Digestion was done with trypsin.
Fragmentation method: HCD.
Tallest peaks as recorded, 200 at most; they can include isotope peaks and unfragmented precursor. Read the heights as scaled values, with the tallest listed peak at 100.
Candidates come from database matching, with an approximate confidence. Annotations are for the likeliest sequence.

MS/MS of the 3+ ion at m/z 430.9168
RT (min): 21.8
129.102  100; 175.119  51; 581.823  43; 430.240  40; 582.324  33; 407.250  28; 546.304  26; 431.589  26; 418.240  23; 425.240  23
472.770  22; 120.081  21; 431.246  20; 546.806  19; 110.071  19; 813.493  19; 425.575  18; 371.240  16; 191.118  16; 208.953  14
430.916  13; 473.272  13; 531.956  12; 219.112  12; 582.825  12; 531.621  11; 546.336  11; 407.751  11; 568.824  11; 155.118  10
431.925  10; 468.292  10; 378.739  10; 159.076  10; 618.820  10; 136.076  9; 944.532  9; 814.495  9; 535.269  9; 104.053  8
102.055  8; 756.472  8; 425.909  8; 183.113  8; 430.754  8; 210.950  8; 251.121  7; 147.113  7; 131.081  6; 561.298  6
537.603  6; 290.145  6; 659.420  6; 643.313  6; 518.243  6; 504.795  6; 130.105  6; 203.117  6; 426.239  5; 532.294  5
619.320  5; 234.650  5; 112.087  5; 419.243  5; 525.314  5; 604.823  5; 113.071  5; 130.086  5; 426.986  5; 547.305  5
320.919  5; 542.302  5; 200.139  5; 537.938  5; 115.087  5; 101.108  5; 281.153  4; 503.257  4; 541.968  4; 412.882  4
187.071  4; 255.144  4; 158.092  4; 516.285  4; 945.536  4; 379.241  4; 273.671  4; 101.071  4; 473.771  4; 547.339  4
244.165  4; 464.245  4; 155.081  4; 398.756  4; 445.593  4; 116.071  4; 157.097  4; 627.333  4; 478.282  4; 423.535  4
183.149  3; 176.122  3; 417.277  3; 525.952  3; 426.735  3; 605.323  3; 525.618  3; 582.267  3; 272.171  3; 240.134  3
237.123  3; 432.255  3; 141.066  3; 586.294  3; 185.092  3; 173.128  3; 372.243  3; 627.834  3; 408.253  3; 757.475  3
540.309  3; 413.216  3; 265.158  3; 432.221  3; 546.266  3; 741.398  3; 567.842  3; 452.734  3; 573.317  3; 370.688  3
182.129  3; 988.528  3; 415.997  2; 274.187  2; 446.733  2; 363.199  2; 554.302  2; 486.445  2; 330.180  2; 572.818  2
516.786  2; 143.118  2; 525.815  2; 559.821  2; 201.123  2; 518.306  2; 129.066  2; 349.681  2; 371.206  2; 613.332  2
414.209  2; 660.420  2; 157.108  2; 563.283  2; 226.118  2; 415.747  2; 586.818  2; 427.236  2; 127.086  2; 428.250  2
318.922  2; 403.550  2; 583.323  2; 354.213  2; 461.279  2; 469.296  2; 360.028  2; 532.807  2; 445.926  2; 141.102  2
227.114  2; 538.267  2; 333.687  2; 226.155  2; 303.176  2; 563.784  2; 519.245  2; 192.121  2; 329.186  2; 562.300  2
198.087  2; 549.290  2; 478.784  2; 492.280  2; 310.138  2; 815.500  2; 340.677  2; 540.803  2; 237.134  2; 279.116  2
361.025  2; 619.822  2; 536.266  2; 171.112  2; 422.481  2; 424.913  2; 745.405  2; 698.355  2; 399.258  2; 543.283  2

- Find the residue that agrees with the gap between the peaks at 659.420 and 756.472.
  The gap is 97.052, which matches proline (P), residue mass 97.053.

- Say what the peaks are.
  175.119 y1, 290.145 y2, 418.240 y3, 546.336 y4, 273.671 y4^2+, 659.420 y5, 756.472 y6, 378.739 y6^2+, 813.493 y7, 407.250 y7^2+, 944.532 y8, 472.770 y8^2+, 546.304 y9^2+, 581.823 y10^2+, 200.139 b2, 535.269 b5, 745.405 b7, 157.108 y1-18, 158.092 y1-17, 265.158 y4-17^2+, 572.818 y10-18^2+, 182.129 b2-18, 183.113 b2-17, 330.180 b3-17, 518.243 b5-17, 428.250 b8-18^2+, 101.108 a1, 424.913 precursor-18^3+, 425.240 precursor-17^3+, 430.916 precursor^3+, 127.086 GP-28 internal, 155.081 GP internal, 191.118 AF-28 internal, 219.112 AF internal, 251.121 FM-28 internal, 279.116 FM internal, 104.053 imm M, 112.087 imm R-17, 120.081 imm F, 176.122 y1 isotope, 192.121 AF-28 internal isotope, 379.241 y6^2+ isotope, 407.751 y7^2+ isotope, 408.253 y7^2+ 2nd isotope, 419.243 y3 isotope, 425.575 precursor-17^3+ isotope, 425.909 precursor-17^3+ 2nd isotope, 426.239 precursor-17^3+ 3rd isotope, 473.272 y8^2+ isotope, 473.771 y8^2+ 2nd isotope, 519.245 b5-17 isotope, 546.806 y9^2+ isotope, 547.305 y9^2+ 2nd isotope, 547.339 y4 isotope, 573.317 y10-18^2+ isotope, 582.324 y10^2+ isotope, 582.825 y10^2+ 2nd isotope, 583.323 y10^2+ 3rd isotope, 660.420 y5 isotope, 757.475 y6 isotope, 814.495 y7 isotope, 815.500 y7 2nd isotope, 945.536 y8 isotope

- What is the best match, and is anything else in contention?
  1. KAFMGPLKKDR (0.99)

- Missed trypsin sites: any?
  3, C-terminal to K1, K8 and K9.

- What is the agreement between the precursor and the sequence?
  The error is +0.6 ppm relative to the theoretical m/z of 430.9165.